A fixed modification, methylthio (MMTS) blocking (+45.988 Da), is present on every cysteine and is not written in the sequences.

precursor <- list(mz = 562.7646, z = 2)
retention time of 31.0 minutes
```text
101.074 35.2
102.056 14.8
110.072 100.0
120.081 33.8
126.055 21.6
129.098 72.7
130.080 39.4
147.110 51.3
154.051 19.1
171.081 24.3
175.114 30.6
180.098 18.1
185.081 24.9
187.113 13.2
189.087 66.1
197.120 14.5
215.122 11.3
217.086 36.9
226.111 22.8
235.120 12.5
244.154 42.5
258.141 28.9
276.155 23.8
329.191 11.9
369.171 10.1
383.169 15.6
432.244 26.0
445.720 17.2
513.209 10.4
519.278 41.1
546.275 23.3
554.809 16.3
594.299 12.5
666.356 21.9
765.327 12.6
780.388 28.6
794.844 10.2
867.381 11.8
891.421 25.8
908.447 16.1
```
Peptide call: SEQNFSGVEK [near certain]
Precursor error: +0.1 ppm
Explained intensity: 38%
Bond coverage: 6 of 9
Precursor neutral mass: 1123.515 Da
Residues whose order the peaks leave open: S1-E2, N4-F5, G7-V8
Fragment annotation: y1+ = 147.110 | y2+ = 276.155 | y4+ = 432.244 | y5+ = 519.278 | y7+ = 780.388 | y8+ = 908.447 | b2+ = 217.086 | y2-H2O+ = 258.141 | y8-NH3+ = 891.421 | y8-H2O++ = 445.720 | a2+ = 189.087 | Imm-E = 102.056 | Imm-F = 120.081

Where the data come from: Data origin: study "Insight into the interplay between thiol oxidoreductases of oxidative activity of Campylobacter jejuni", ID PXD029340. The sample derives from Campylobacter jejuni subsp. jejuni 81116. Protein cleavage by trypsin. Acquired on Q Exactive.